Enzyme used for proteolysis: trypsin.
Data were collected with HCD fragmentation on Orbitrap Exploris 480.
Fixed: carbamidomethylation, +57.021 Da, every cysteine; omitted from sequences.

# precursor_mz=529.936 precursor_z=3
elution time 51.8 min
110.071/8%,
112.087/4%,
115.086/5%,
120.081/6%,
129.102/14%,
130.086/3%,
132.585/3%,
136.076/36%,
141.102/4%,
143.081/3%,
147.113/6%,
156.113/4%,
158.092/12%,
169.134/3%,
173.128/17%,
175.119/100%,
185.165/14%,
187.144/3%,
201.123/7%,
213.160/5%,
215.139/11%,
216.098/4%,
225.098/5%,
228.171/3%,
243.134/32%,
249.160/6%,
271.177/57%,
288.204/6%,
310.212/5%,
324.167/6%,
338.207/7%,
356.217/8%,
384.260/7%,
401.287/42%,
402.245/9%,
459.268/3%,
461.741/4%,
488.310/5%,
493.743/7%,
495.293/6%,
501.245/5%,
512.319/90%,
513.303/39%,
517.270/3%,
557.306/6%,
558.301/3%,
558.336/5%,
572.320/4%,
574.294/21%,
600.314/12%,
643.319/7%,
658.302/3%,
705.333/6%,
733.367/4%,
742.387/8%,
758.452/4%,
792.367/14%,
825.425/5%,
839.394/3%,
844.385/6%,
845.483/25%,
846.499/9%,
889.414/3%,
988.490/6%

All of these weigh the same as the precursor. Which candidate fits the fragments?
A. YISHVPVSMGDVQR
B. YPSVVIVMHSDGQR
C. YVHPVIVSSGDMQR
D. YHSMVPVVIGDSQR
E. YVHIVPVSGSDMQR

Answer: A

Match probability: 99%
Matched peaks:
175.12	y1
136.08	immonium Y
574.29	y5
792.37	y7
158.09	y1-NH3
600.31	b5
402.25	y3
110.07	immonium H
643.32	b12^2
324.17	int. SHV
705.33	y6
249.16	a2
988.49	y9
501.25	b4
112.09	immonium R-NH3
572.32	a5
517.27	y4